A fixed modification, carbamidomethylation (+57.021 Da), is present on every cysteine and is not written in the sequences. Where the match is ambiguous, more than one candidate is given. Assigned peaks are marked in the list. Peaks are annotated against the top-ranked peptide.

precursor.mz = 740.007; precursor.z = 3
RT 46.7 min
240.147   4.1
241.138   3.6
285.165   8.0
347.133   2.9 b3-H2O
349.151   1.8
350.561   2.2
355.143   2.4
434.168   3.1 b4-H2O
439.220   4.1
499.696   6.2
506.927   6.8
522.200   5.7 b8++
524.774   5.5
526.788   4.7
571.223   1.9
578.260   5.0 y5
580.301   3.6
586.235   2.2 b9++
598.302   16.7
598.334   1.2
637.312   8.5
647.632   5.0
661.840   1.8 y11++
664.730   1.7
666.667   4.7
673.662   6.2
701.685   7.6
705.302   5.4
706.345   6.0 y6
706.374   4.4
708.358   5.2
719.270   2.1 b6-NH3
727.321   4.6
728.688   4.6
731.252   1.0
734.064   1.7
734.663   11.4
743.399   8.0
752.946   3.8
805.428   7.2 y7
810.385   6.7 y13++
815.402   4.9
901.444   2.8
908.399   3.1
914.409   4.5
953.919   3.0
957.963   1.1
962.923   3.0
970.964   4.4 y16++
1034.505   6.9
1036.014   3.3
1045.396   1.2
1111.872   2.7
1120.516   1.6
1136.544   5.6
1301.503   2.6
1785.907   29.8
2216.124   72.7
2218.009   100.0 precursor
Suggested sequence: YNSSFHCFQEIVKNEGMK [0.90]
Mods: only the fixed ones
Formula: C97H144N26O30S2
Backbone bonds with an ion: 8 of 17
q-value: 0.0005
Species: Chlamydomonas reinhardtii
Stretches of unproven order: Y1-N2, S3-F5, H6-C7, E10-I11, N14-K18

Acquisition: The protease used was trypsin. The peptides were measured on Q Exactive.